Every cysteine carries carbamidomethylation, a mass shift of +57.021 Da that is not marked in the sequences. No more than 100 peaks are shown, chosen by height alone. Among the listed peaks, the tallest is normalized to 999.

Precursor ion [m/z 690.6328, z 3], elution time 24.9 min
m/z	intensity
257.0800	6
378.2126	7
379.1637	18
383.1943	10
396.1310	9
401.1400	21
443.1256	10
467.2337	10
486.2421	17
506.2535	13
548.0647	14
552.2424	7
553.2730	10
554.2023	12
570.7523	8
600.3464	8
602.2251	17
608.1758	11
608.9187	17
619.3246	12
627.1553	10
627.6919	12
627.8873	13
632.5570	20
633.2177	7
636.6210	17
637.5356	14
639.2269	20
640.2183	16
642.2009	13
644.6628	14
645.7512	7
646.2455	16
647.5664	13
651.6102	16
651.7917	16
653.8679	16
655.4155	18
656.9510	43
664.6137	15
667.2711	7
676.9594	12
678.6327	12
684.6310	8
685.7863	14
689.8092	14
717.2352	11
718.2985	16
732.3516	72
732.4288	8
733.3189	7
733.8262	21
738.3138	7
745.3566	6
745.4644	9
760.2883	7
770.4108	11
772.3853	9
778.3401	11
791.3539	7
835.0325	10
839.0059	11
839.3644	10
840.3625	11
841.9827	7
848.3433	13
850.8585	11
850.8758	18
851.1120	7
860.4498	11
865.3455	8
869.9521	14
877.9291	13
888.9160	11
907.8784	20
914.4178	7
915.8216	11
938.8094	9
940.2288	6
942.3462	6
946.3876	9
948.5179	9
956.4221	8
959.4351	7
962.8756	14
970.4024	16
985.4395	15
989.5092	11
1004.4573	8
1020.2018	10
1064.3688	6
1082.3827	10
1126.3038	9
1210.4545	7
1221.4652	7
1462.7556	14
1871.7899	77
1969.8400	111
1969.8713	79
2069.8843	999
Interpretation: TPGDFSYAY[+79.9663]QKPEETTR (85%) / none of these (15%)
Modifications: phosphorylation on Y9; Molecular formula: C88H129N22O34P; Calculated monoisotopic mass: 2068.8779 Da; Precursor mass error: -0.6 ppm; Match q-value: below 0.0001; Protein's organism: Homo sapiens
Fragment annotation: 486.2421 is y8-NH3 2+, 506.2535 is y4, 651.7917 is y10 2+, 656.9510 is y16 3+, 684.6310 is parent-H2O 3+, 718.2985 is b12 2+, 732.3516 is y6, 733.3189 is y11 2+, 839.3644 is b8, 840.3625 is b8 isotope, 860.4498 is y7, 907.8784 is y14 2+, 1064.3688 is b9-H2O, 1082.3827 is b9, 1210.4545 is b10, 1871.7899 is y15, 2069.8843 is parent

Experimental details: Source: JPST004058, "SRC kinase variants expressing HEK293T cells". Species: Homo sapiens. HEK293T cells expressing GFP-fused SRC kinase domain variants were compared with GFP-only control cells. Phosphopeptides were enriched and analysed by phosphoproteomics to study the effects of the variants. Experimental condition: strain: HEK293T; material: cell lysate; extract: TiO2 phosphopeptide enrichment. Proteins were proteolysed with trypsin.